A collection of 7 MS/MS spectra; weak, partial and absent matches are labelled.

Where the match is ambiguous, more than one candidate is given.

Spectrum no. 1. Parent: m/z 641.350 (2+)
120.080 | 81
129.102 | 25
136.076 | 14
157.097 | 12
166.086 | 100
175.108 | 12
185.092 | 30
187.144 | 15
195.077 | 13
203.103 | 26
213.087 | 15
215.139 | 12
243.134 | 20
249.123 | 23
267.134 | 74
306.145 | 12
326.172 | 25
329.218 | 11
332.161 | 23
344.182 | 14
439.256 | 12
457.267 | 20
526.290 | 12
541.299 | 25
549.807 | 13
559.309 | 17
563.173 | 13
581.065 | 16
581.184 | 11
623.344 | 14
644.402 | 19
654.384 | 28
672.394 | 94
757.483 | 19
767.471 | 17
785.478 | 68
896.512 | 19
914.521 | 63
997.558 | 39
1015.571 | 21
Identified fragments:
- 166.086: y1
- 267.134: y2
- 329.218: b3
- 559.309: b5
- 672.394: b6
- 785.478: b7
- 914.521: b8
- 1015.571: b9
- 249.123: y2-H2O
- 541.299: b5-H2O
- 654.384: b6-H2O
- 767.471: b7-H2O
- 896.512: b8-H2O
- 997.558: b9-H2O
- 549.807: b10-H2O^2
- 644.402: a6
- 757.483: a7
- 175.108: int TT-CO
- 185.092: int TT-H2O
- 187.144: int TL-CO
- 203.103: int TT
- 215.139: int TL
- 243.134: int LE
- 326.172: int LET-H2O
- 344.182: int LET
- 457.267: int LETL
- 120.080: imm. F
Assignment: KSLETLLETTF
How sure: 99%
Observed mass: 1280.685 Da

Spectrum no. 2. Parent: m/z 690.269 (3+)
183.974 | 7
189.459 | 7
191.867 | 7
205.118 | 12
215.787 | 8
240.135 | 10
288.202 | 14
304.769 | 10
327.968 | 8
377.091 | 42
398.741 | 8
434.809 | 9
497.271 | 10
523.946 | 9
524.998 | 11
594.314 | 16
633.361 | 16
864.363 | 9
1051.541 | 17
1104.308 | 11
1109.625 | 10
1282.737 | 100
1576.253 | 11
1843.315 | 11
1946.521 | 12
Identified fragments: none
Assignment: unknown
Observed mass: 2067.785 Da

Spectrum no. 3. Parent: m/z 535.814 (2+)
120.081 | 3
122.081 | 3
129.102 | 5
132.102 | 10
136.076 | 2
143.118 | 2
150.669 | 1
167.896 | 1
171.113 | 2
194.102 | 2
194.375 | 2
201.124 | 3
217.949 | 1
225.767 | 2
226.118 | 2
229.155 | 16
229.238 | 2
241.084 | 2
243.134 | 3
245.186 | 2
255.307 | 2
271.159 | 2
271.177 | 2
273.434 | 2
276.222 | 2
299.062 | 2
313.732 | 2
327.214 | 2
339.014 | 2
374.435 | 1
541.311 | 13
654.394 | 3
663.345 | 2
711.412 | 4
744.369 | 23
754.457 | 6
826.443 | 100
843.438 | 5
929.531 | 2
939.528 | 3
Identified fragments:
- 132.102: y1
- 245.186: y2
- 171.113: b2
- 327.214: b3
- 541.311: b5
- 271.159: b5^2
- 654.394: b6
- 711.412: b7
- 826.443: b8
- 939.528: b9
- 143.118: a2
Assignment: VARVDIGDIL
How sure: 98%
Observed mass: 1069.613 Da

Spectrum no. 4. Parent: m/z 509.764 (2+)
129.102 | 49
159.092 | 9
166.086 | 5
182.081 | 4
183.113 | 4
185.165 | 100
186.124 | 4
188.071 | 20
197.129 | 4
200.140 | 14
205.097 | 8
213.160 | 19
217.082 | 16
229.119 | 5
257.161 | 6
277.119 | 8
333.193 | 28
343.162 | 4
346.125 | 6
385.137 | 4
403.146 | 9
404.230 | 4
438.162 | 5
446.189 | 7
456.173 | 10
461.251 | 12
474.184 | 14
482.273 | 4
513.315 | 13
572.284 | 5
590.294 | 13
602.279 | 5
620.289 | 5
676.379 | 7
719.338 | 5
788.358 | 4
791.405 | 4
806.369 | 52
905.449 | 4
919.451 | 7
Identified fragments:
- 205.097: y1
- 333.193: y2
- 404.230: y3
- 461.251: y4
- 590.294: y5
- 719.338: y6
- 806.369: y7
- 919.451: y8
- 213.160: b2
- 572.284: y5-H2O
- 788.358: y7-H2O
- 185.165: a2
- 200.140: int AK
- 217.082: int SE
- 257.161: int GAK
- 346.125: int SEE
- 403.146: int SEEG
- 159.092: imm. W
Assignment: VISEEGAKW
How sure: 99%
Observed mass: 1017.513 Da

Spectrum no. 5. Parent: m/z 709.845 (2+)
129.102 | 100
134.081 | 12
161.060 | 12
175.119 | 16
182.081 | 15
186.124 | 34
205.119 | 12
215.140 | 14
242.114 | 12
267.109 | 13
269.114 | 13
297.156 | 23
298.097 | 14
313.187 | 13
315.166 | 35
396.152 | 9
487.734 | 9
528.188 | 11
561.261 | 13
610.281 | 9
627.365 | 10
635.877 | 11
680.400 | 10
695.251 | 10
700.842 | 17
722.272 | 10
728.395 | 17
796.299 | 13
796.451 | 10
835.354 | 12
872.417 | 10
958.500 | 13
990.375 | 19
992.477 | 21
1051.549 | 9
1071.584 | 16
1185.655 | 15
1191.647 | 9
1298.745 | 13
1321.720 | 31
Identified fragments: none
Assignment: none found
Observed mass: 1417.675 Da

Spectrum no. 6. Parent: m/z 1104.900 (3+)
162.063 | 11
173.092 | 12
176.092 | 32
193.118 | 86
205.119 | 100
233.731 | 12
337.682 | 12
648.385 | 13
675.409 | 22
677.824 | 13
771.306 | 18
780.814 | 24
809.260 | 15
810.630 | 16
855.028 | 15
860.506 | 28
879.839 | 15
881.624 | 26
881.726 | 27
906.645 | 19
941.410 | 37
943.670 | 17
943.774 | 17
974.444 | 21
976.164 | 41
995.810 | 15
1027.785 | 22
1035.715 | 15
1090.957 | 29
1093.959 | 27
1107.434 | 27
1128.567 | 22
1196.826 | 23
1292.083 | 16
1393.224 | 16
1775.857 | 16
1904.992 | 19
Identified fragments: none
Assignment: unknown
Observed mass: 3311.678 Da

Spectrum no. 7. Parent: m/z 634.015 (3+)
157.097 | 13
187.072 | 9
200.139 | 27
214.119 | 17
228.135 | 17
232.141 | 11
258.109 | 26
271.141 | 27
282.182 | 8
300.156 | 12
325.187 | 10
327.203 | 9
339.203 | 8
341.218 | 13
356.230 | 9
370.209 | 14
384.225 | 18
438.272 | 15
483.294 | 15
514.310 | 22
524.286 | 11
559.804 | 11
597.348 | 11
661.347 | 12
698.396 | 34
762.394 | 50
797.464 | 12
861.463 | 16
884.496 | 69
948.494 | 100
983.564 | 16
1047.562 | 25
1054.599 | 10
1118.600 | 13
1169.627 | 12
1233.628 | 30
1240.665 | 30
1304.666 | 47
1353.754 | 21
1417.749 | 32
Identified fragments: none
Assignment: no reliable match
Observed mass: 1899.023 Da

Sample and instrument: The sample is from Caenorhabditis elegans. Proteins were subjected to digestion with chymotrypsin.